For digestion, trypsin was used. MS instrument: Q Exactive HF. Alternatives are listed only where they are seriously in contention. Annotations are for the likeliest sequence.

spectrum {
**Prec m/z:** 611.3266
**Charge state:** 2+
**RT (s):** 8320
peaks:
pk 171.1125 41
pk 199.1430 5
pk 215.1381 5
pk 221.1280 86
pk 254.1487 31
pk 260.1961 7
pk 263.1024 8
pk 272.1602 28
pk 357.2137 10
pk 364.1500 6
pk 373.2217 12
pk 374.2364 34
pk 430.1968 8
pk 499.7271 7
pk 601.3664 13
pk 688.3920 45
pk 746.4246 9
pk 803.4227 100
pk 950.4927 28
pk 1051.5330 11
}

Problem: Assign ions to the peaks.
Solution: 171.11 -> b_2 | 215.14 -> internal LT | 254.15 -> b_3-18 | 260.20 -> y_2 | 263.10 -> internal FD | 272.16 -> b_3 | 357.21 -> y_3-17 | 364.15 -> internal TFD | 374.24 -> y_3 | 601.37 -> y_6 | 688.39 -> y_7 | 803.42 -> y_8 | 950.49 -> y_9 | 1051.53 -> y_10

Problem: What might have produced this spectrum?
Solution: GLTFDSGGLNLK [high, 99%]

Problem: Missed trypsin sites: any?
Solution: Zero missed sites.